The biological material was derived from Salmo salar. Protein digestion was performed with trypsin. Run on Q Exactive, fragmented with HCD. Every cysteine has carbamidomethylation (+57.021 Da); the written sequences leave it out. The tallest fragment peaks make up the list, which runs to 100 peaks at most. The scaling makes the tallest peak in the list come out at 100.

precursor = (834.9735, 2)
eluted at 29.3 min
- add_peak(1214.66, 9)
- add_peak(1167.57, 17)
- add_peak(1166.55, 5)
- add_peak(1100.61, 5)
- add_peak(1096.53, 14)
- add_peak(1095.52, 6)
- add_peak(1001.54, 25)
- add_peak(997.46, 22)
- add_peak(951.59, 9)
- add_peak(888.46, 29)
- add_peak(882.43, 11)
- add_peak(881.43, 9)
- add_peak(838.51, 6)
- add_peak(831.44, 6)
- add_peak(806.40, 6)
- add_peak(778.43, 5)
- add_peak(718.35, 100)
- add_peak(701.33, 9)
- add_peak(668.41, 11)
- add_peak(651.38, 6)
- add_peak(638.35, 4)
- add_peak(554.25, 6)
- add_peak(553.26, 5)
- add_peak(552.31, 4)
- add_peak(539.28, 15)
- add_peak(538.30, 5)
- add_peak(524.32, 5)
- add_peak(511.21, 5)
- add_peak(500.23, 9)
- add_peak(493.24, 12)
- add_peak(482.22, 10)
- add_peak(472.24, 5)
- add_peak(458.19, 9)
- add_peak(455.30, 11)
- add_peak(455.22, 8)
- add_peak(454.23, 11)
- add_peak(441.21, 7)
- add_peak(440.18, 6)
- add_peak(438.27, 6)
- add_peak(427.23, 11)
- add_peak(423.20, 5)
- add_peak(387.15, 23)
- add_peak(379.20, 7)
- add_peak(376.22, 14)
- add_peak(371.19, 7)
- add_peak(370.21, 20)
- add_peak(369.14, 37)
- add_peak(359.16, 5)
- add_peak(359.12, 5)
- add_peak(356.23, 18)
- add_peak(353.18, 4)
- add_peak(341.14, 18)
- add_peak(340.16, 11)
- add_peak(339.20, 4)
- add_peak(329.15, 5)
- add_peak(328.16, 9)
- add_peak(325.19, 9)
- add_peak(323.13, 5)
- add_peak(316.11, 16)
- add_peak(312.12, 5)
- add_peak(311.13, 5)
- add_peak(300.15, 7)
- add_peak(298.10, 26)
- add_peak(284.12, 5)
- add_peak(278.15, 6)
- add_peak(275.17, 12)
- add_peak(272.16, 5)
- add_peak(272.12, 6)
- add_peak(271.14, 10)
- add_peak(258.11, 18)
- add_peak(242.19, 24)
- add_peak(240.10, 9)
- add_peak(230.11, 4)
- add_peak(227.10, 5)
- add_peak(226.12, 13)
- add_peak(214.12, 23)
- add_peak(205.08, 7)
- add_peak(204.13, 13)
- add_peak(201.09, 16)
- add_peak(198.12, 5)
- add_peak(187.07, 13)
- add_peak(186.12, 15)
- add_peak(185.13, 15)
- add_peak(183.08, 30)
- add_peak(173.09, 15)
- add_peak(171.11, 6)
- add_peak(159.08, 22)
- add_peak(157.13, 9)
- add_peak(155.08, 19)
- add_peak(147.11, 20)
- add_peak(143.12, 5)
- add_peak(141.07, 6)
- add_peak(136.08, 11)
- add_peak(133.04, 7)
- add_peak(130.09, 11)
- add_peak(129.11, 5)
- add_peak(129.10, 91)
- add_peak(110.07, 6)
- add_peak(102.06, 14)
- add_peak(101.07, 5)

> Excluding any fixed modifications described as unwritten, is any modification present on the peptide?
No.

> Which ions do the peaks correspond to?
mz,ion
147.11,y1 +K
278.15,y2 +M
379.20,y3 +T
493.24,y4 +N
718.35,y6 +PQ
831.44,y7 +I
888.46,y8 +G
1001.54,y9 +I
1100.61,y10 +V
1214.66,y11 +N
778.43,y14 2+ +KNV
242.19,b2 +IK
356.23,b3 +N
455.30,b4 +V
668.41,b6 +NV
838.51,b8 +IG
951.59,b9 +I
129.10,y1-H2O
130.09,y1-NH3
701.33,y6-NH3
339.20,b3-NH3
438.27,b4-NH3
552.31,b5-NH3
651.38,b6-NH3
328.16,internal-NVN
340.16,internal-PQN
427.23,internal-NVNV
441.21,internal-PQNT
101.07,immonium Q

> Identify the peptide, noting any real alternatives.
IKNVNVIGIPQNTMK (prob. 99%)
Another precursor seems to contribute: EADAIAVDGGEVYTAGK (2+, m/z 833.40): b2 201.09, y2 204.13, y3 275.17, b3 316.11, y4 376.22, b4 387.15, b5 500.23, y5 539.28, y6 638.35, y9 881.43, y11 1095.52